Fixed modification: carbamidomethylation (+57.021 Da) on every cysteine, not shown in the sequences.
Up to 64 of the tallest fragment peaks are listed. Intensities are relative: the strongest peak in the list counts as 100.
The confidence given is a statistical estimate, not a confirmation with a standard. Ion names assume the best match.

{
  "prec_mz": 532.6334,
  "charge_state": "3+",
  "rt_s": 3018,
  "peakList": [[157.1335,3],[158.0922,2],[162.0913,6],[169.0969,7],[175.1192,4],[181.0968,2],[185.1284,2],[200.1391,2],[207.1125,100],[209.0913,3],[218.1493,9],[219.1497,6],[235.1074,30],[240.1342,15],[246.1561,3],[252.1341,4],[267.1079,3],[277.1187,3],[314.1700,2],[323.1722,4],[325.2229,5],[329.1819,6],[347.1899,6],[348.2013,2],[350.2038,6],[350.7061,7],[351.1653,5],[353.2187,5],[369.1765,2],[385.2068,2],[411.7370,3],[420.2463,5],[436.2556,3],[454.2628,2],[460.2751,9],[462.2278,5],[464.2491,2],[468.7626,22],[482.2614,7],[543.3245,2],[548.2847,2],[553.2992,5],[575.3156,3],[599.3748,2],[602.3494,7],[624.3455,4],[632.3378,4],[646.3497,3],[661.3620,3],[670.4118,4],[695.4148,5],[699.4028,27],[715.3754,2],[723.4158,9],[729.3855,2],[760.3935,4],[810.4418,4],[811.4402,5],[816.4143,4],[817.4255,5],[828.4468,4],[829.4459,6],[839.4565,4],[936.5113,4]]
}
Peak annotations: 175.12 [y1 +R], 246.16 [y2 +A], 462.23 [y4 +SE], 575.32 [y5 +I], 646.35 [y6 +A], 760.39 [y7 +N], 553.30 [b5], 624.35 [b6 +A], 723.42 [b7 +V], 158.09 [y1-17], 602.35 [b12-18(2+)], 695.41 [a7]
First choice: AVERPAVINAISEAR
How sure: 0.90
Alternatives: none close
Formula: C68H118N22O22
Calculated monoisotopic mass: 1594.8791 Da
Precursor error: -0.5 ppm
Matched intensity: 12%
Bond coverage: 9 of 14
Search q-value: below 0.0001
Protein: Transcription elongation factor GreA (greA, Q1LLA5)
Organism: Cupriavidus metallidurans
Probably co-isolated: SFEPAAIEAK (2+), giving 218.15 [y2], 235.11 [b2], 347.19 [y3], 460.28 [y4], 699.40 [y7], 828.45 [y8]

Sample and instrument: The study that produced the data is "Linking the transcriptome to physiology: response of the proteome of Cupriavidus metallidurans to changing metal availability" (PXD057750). Material from Cupriavidus metallidurans CH34 was analysed. Sample details: medium: Tris-buffered mineral salt medium with sodium gluconate. Protease for the digest: trypsin. Note that the data were acquired on Orbitrap Exploris 480 with HCD fragmentation.